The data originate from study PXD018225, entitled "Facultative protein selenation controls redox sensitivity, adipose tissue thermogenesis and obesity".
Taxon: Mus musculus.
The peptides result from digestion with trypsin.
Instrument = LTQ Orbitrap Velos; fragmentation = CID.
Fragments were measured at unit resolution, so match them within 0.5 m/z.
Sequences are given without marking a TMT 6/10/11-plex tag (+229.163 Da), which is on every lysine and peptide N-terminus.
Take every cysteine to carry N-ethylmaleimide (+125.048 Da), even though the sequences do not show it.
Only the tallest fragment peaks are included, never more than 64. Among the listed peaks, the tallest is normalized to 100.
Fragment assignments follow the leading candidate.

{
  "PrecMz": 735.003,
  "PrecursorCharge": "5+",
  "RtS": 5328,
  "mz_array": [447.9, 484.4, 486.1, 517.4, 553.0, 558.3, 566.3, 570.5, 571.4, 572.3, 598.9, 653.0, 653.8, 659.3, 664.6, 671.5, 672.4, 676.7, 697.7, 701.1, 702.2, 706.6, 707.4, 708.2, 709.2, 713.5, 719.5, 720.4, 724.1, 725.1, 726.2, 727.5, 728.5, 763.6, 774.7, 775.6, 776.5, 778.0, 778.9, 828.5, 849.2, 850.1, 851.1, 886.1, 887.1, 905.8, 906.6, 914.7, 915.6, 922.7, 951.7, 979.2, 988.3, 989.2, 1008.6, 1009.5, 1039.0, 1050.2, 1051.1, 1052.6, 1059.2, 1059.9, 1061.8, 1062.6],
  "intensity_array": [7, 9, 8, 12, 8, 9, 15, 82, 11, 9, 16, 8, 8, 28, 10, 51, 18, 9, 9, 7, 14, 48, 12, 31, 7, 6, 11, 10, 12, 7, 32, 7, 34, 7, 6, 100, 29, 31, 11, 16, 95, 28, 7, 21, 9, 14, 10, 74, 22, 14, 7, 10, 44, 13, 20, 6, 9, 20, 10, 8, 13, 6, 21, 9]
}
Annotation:
ion	m/z
b10 2+	775.6
b11 2+	849.2
b6 2+	570.5
y14 2+	914.7
y9 2+	671.5
y15 2+	988.3
y10 2+	728.5
b9 2+	726.2
y11 2+	778.0
y16 3+	708.2
y15 3+	659.3
y13 2+	886.1
y16 2+	1061.8
b14 2+	1008.6
b15-H2O 2+	1050.2
y12 2+	828.5
b12 2+	922.7
b15 2+	1059.2
y4	558.3
y16-H2O 2+	1052.6
First choice: CGGPLKPDVVFFGDTVNPDKVDFVHR
Match probability: 0.99
PTMs: only the fixed ones | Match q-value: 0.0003 | Protein: NAD-dependent protein lipoamidase sirtuin-4, mitochondrial (Sirt4, Q8R216) | Residues: 220-245 | Measured neutral mass: 3669.979 Da